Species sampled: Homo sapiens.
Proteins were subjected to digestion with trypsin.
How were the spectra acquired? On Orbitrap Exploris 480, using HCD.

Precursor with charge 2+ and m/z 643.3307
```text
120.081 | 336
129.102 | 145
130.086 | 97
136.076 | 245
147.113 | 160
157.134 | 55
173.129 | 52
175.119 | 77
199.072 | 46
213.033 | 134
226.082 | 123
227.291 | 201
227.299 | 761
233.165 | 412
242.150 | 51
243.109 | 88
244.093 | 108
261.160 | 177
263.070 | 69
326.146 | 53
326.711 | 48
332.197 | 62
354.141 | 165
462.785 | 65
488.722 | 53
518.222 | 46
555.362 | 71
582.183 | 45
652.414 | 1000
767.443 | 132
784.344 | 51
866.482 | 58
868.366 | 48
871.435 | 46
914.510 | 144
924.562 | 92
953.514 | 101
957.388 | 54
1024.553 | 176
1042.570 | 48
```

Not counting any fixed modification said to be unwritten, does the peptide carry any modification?
No modifications to list.

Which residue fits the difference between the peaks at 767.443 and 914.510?
The interval measures 147.067 and matches phenylalanine (F), residue mass 147.068.

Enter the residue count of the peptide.
The peptide is 11 residues long.

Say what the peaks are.
y6+ 652.41 | immonium F 120.08 | y9-H2O+ 1024.55 | b3-H2O+ 354.14 | y8+ 914.51 | y7+ 767.44 | b2-H2O+ 226.08 | b2+ 244.09 | internal NQ 243.11 | y1+ 175.12 | y5+ 555.36 | y9+ 1042.57 | y6++ 326.71

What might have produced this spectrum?
ENQFDPPIVAR (confident, 99%)